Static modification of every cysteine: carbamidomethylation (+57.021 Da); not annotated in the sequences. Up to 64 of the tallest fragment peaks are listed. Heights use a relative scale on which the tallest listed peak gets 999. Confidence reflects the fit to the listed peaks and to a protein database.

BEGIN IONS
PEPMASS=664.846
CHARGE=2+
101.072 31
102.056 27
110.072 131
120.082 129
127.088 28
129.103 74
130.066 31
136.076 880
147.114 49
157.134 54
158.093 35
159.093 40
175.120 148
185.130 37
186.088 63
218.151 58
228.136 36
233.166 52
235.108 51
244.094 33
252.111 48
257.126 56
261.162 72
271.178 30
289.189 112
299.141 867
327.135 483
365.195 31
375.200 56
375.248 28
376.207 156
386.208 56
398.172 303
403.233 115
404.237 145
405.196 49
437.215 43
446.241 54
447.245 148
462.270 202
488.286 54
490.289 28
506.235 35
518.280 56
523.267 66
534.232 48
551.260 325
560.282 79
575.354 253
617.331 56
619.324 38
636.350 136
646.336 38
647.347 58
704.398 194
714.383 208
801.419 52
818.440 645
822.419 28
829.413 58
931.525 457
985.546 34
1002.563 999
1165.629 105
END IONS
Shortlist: {"YYALNEISSLR": 0.99}
Modified residues: none
Matched intensity: 65%
Bonds covered: 8 of 10
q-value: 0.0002
Protein: UDP-3-O-(3-hydroxymyristoyl)glucosamine N-acyltransferase (HWQ14_04560, A0A7H8UNY7)
Position in protein: 272-282
Taxon: Enterobacter cloacae
Observed mass: 1327.677 Da
Peaks accounted for:
immonium E: 102.056
immonium Y: 136.076
internal-AL-CO: 157.134
y1-NH3: 158.093
y1: 175.120
internal-AL: 185.130
internal-LN: 228.136
internal-YA: 235.108
internal-NE: 244.094
y2-NH3: 271.178
a2: 299.141
b2: 327.135
b3: 398.172
y4: 462.270
y5: 575.354
y6: 704.398
y7-NH3: 801.419
y7: 818.440
y8: 931.525
y9: 1002.563
y10: 1165.629

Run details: Taxonomy: Enterobacter cloacae. Experimental condition: strain: ATCC 23355; material: cell lysate; extract: streptavidin enrichment of click-labelled proteins. Enzyme: trypsin. The mass spectrometer used for acquisition was Q Exactive Plus. These are deconvoluted peaks, so an ion of higher charge, the precursor included, can appear at its 1+ m/z.